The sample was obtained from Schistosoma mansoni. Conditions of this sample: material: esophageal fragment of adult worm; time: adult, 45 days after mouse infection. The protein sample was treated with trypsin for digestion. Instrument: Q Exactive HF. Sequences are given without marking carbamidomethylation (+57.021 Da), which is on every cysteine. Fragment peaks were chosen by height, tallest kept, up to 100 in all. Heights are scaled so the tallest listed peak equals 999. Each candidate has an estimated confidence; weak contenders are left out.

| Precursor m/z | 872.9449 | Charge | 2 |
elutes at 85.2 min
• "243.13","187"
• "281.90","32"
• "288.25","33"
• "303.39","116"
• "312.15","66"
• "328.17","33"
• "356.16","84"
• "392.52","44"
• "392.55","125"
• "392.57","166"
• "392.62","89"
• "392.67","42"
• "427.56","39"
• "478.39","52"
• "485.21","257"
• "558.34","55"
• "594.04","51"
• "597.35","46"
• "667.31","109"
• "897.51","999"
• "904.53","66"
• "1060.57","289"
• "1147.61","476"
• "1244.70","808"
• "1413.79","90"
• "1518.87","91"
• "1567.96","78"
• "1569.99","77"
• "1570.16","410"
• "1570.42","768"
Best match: [Gln->pyro-Glu]-QMLELSYPLENGIVR (90%)
Modifications: cyclisation to pyroglutamate on the N-terminus
Share of listed intensity explained: 40%
Backbone bonds with an ion: 6 of 14
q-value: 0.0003
Order not fixed by the main ion series: Q1-L3, P8-E10, N11-R15
Marked peaks:
558.34,y5
897.51,y8
1060.57,y9
1147.61,y10
356.16,b3
485.21,b4
667.31,b6-H2O
328.17,a3